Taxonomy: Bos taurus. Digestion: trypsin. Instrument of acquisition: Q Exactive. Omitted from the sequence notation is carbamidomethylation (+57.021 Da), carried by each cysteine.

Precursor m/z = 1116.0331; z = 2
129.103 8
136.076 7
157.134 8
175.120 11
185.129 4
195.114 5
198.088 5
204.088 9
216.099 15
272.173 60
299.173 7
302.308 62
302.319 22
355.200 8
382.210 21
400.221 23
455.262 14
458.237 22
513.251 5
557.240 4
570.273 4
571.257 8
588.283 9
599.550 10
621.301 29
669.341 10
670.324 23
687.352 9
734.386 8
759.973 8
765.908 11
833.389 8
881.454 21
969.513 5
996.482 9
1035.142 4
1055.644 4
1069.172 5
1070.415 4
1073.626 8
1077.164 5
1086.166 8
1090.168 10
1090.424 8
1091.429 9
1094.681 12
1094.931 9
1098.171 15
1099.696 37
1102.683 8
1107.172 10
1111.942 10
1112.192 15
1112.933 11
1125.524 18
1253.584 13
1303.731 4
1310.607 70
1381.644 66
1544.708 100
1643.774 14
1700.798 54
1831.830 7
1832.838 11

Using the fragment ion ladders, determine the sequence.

The precursor, m/z 1116.0331 with charge state 2+, has neutral mass 2230.052 Da.

y ladder (C-terminus first), start = water + proton (19.018):
y1 175.120: +156.102 = R
y2 272.173: +97.053 = P
y ion 458.237: +186.064 = a mass that would fit W, or A + D, or E + G
y ion 621.301: +163.064 = Y
y ion 734.386: +113.085 = L/I
y ion 881.454: +147.068 = F
y ion 996.482: +115.028 = D
y ion 1125.524: +129.042 = E
y ion 1253.584: +128.060 = Q
y ion 1310.607: +57.023 = G
y ion 1381.644: +71.037 = A
y ion 1544.708: +163.064 = Y
y ion 1643.774: +99.066 = V
y ion 1700.798: +57.024 = G
y ion 1831.830: +131.032 = M
Last y ion to whole peptide (MH+): 399.23 = an unassigned stretch

b ions, from the N-terminus, starting at a proton (1.007):
b2 185.129: +184.122 = a mass that would fit A + L/I
b3 299.173: +114.044 = N
b4 400.221: +101.048 = T
b6 588.283: +188.062 = a mass that would fit G + M, or S + T
b7 687.352: +99.069 = V

From these steps alone: {184.122}NTMGVYAGQEDFLY{186.064}PR. Leu and Ile weigh the same, so both are written L.

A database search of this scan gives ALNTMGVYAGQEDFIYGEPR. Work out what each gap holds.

AL accounts for the 184.122 gap (calc. 184.121).
GE accounts for the 186.064 gap (calc. 186.064).
The peptide's calculated mass is 2230.036 Da.

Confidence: 99%
Peak annotations: [(136.076, "Y immonium"), (157.134, "a2"), (175.120, "y1"), (185.129, "b2"), (198.088, "internal NT-H2O"), (216.099, "internal NT"), (272.173, "y2"), (299.173, "b3"), (382.210, "b4-H2O"), (400.221, "b4"), (458.237, "y4"), (513.251, "b5-H2O"), (570.273, "b6-H2O"), (571.257, "b6-NH3"), (588.283, "b6"), (621.301, "y5"), (669.341, "b7-H2O"), (670.324, "b7-NH3"), (687.352, "b7"), (734.386, "y6"), (833.389, "b8-NH3"), (881.454, "y7"), (996.482, "y8"), (1125.524, "y9"), (1253.584, "y10"), (1310.607, "y11"), (1381.644, "y12"), (1544.708, "y13"), (1643.774, "y14"), (1700.798, "y15"), (1831.830, "y16"), (1832.838, "y16 isotope")]